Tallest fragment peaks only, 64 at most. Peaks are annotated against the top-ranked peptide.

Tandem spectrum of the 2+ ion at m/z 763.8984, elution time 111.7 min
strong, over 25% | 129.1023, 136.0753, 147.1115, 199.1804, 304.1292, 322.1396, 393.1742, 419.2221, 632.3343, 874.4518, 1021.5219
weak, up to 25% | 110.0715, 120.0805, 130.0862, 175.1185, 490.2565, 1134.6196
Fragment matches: 120.0805 [immonium F], 129.1023 [y1-H2O], 130.0862 [y1-NH3], 136.0753 [immonium Y], 147.1115 [y1], 304.1292 [b3-H2O], 322.1396 [b3], 393.1742 [b4], 419.2221 [y5], 490.2565 [y6], 632.3343 [y8], 874.4518 [y10], 1021.5219 [y11], 1134.6196 [y12]
Ranked matches:
1. ASYALFLEAAAGTGGK - confident, 99%
Formula: C69H107N17O22
Calculated mass: 1525.7777 Da
Precursor error: +3.0 ppm
Bonds covered: 8 of 15
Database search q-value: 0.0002
Measured neutral mass: 1525.782 Da
Order not fixed by the main ion series: A1-Y3, L7-E8, G12-G15

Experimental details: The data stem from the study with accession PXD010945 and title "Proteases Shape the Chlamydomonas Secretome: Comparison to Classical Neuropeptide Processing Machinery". Sample source (organism): Chlamydomonas reinhardtii. Experimental condition: material: soluble secretome of mating gametes; extract: SDS-PAGE gel slice, tryptic digest. Digestion: trypsin. Recorded on Orbitrap Fusion.